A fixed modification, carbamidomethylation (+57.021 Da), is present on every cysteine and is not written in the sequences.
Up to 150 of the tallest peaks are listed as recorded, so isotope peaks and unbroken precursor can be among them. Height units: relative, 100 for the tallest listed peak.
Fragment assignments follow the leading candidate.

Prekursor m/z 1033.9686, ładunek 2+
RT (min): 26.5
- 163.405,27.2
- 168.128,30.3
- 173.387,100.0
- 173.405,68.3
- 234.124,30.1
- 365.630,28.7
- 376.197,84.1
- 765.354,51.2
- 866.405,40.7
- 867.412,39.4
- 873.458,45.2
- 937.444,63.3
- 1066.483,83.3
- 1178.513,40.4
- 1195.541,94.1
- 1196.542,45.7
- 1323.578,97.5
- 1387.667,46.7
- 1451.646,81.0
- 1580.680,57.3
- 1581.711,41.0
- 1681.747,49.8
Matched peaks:
- y3 +SNR, 376.197
- y6 +M[+15.9949]EI, 765.354
- y7 +T, 866.405
- y8 +A, 937.444
- y9 +E, 1066.483
- y10 +E, 1195.541
- y11 +Q, 1323.578
- y12 +Q, 1451.646
- y13 +E, 1580.680
- y14 +T, 1681.747
- y10-NH3, 1178.513
- y7 M+1, 867.412
- y10 M+1, 1196.542
Plausible peptides:
1. INSATEQQEEATM[+15.9949]EISNR, probability 99%
Modifications: oxidation on M13
Molecular formula: C81H135N25O36S
Monoisotopic mass: 2065.9222 Da
Error: +0.2 ppm
Bonds covered: 10 of 17
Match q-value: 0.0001
Protein: Methyl-accepting chemotaxis protein PctA (pctA, A0A0D8FRX0)
Species: Ferrimicrobium acidiphilum
Neutral mass: 2065.923 Da
Order taken from the database: I1-A4, M13-I15, S16-R18

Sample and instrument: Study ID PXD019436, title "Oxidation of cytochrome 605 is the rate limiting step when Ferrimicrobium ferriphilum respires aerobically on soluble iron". Taxon: Ferrimicrobium acidiphilum DSM 19497. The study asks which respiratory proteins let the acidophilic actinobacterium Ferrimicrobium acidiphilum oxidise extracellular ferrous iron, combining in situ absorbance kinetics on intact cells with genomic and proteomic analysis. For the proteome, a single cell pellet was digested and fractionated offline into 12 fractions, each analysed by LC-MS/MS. Sample conditions: run type: fraction series; strain: DSM 19497; material: cells; fraction: basic reverse phase fraction 02. Proteolytic enzyme: trypsin. Instrument and fragmentation method: Orbitrap Fusion, HCD.